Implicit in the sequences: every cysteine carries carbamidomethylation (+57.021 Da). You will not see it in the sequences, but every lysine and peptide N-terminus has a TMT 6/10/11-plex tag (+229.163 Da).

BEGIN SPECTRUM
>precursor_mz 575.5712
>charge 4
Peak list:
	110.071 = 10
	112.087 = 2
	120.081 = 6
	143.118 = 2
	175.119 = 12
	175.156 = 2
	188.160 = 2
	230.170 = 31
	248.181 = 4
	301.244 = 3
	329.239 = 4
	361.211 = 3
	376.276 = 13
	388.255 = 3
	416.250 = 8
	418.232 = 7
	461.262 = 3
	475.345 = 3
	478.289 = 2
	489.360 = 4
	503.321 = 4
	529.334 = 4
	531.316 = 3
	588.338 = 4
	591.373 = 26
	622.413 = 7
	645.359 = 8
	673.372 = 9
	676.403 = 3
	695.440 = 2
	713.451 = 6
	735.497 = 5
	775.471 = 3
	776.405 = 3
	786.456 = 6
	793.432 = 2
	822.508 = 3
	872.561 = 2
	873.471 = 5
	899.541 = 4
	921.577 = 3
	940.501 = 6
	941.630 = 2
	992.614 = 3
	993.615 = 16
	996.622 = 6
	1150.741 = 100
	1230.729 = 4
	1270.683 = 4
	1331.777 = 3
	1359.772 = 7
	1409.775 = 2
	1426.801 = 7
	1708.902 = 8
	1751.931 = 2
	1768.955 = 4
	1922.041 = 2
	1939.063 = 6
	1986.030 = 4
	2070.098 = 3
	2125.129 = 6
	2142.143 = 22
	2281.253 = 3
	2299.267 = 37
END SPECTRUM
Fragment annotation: 175.119 -> y1, 478.289 -> y3, 591.373 -> y4, 793.432 -> y6, 940.501 -> y7, 1426.801 -> y9, 1768.955 -> y13, 1939.063 -> y15, 361.211 -> b1, 418.232 -> b2, 531.316 -> b3, 588.338 -> b4, 645.359 -> b5, 873.471 -> b7, 1230.729 -> b8, 1359.772 -> b9, 1708.902 -> b12, 461.262 -> y3-NH3, 776.405 -> y6-NH3, 1409.775 -> y9-NH3, 1751.931 -> y13-NH3, 1922.041 -> y15-NH3, 503.321 -> a3, 1331.777 -> a9, 2299.267 -> parent, 112.087 -> immonium R-NH3, 120.081 -> immonium F, 230.170 -> intact tag
Likeliest peptide: MGIGGLDKEFSDIFRR
Estimated probability: 99%
Chemical formula: C97[13C]8H169N25[15N]2O28S
Calculated monoisotopic mass: 2298.2560 Da
Precursor error: -0.1 ppm
Matched intensity: 43%
Backbone bonds with an ion: 12 of 15
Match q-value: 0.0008
Protein match: Vesicle-fusing ATPase (NSF, P46459)
Taxon: Homo sapiens
Observed mass: 2298.256 Da

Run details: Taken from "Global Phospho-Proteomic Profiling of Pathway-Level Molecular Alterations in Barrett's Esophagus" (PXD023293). This one is from Homo sapiens. Protease used: trypsin. Acquisition was done on Q Exactive HF-X. The software merged each recognised isotope cluster into one peak at charge 1.